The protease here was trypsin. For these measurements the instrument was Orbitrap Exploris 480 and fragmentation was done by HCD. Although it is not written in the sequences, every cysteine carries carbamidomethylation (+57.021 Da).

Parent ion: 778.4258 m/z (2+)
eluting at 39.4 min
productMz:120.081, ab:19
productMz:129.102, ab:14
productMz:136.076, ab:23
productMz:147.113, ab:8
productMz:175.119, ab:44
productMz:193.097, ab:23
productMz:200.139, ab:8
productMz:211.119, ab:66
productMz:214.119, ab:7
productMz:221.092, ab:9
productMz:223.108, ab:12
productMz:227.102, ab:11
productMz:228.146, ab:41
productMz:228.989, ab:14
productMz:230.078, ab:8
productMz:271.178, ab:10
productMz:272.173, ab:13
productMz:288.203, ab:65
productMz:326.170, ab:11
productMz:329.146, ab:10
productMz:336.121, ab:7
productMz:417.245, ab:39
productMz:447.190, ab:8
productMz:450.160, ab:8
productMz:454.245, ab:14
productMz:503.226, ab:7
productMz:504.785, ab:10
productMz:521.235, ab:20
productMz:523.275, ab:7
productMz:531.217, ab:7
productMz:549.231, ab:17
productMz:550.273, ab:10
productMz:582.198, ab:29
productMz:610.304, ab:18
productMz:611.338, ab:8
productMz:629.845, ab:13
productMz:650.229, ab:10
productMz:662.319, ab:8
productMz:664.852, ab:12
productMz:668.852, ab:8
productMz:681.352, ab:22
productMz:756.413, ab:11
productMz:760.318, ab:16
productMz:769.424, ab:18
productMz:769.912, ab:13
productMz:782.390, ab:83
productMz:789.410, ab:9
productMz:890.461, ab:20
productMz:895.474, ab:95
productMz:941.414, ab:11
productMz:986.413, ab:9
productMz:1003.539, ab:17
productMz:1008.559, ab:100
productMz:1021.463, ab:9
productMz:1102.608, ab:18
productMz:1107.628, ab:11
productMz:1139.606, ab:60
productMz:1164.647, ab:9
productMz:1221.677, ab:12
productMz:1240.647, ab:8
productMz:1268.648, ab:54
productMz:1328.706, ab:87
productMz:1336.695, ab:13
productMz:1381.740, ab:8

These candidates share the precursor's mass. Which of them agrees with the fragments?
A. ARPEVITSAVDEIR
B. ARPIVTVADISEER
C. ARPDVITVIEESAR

A. The matched b and y ions number 14 for A, 5 for B and 5 for C.

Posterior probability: 0.99
Assignments: {"175.12": "y(1)", "211.12": "b(2)-NH3", "227.10": "int PE", "228.15": "b(2)", "271.18": "y(2)-NH3", "288.20": "y(2)", "326.17": "int PEV", "417.25": "y(3)", "454.25": "b(4)", "664.85": "y(12)^2", "769.42": "precursor-H2O^2", "769.91": "precursor-NH3^2", "789.41": "y(7)", "890.46": "y(8)", "1003.54": "y(9)", "1102.61": "y(10)", "1139.61": "b(11)", "1240.65": "a(12)", "1268.65": "b(12)", "1328.71": "y(12)", "1381.74": "b(13)"}